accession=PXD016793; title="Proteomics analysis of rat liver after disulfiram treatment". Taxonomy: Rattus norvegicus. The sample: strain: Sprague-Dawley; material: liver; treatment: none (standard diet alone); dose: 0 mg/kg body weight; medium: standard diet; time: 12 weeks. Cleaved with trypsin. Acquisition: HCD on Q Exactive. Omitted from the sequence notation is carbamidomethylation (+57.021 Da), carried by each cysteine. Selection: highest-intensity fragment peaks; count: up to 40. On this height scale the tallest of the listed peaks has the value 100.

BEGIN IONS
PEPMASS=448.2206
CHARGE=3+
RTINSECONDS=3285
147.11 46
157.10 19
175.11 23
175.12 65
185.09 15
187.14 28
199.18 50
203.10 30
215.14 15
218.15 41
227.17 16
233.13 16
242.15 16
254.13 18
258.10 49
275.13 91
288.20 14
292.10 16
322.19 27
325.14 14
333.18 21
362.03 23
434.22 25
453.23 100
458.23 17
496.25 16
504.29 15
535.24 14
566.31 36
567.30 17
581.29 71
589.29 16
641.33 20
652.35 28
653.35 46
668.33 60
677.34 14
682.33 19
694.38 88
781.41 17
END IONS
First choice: HHPYNQIMFR (99%)
Modified residues: none
Molecular formula: C61H87N19O14S
Neutral mass: 1341.640 Da
Matched peaks:
| m/z | ion |
|---|---|
| 175.12 | y1 |
| 275.13 | b2 |
| 322.19 | y2 |
| 325.14 | b5(2+) |
| 453.23 | y3 |
| 535.24 | b4 |
| 566.31 | y4 |
| 677.34 | y5-NH3 |
| 694.38 | y5 |